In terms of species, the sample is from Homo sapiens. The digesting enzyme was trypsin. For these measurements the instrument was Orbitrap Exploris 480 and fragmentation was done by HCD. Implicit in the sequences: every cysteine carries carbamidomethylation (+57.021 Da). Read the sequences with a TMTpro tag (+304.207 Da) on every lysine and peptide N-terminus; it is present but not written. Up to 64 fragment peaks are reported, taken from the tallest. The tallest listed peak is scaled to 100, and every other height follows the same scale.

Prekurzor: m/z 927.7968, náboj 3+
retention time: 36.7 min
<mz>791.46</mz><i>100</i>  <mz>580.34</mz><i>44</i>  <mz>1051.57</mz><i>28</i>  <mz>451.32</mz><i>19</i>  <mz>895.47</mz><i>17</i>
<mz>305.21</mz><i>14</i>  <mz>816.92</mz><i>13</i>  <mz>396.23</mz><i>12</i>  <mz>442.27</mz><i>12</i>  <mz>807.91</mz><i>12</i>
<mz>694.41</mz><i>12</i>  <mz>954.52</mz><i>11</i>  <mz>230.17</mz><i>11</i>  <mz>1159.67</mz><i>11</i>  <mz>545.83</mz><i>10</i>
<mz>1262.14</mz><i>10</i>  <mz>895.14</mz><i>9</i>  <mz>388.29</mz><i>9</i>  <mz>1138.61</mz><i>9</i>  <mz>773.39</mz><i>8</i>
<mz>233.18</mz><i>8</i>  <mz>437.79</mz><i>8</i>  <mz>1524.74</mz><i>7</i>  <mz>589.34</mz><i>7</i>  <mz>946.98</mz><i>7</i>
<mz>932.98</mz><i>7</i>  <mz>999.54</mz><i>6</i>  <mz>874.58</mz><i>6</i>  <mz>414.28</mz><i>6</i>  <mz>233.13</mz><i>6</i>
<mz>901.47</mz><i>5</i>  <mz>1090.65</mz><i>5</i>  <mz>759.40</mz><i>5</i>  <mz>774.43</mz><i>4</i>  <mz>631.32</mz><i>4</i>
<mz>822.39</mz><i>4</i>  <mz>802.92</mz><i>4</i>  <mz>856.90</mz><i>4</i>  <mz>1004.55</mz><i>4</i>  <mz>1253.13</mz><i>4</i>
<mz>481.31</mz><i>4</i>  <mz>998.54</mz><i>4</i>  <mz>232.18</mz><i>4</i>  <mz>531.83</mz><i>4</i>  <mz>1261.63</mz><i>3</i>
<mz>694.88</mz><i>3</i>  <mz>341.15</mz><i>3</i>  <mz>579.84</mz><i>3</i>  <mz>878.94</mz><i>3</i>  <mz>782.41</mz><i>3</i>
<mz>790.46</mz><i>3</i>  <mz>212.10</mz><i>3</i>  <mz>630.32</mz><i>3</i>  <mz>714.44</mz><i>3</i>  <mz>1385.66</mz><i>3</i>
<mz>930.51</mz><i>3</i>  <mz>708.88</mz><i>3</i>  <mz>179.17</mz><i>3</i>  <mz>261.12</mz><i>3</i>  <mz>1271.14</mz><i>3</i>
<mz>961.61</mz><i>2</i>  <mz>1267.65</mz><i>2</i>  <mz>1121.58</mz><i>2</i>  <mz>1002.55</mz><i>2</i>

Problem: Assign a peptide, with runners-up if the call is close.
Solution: HKSES[Phospho]PCESPYPNEK
Reliability: confident, 99%

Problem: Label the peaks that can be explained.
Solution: PN internal 212.10 | PY-CO internal 233.13 | PY internal 261.12 | intact tag 305.21 | PNE internal 341.15 | y4++ 396.23 | a1 414.28 | b2++ 437.79 | b1 442.27 | y1 451.32 | b3++ 481.31 | b4++ 545.83 | b5-H3PO4++ 580.34 | y3 694.41 | b7-H3PO4++ 708.88 | y4-NH3 774.43 | y4 791.46 | b9-H3PO4++ 816.92 | b8++ 822.39 | b9-H2O++ 856.90 | b2 874.58 | precursor-H3PO4+++ 895.14 | precursor-H3PO4+++ iso1 895.47 | b11-H3PO4++ 946.98 | y5 954.52 | b3 961.61 | y6 1051.57 | b4 1090.65 | y7-NH3 1121.58 | y7 1138.61 | b5-H3PO4 1159.67 | y8 1267.65 | y10 1524.74

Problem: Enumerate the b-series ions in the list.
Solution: b1, b2, b3, b4 and b8.

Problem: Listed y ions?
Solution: y1, y3, y4, y5, y6, y7, y8 and y10.

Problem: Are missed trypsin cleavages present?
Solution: missed=1; after K2.

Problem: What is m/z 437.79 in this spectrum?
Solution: m/z 437.79 is assigned as b2++, that is, the first 2 residues (HK), charge 2+.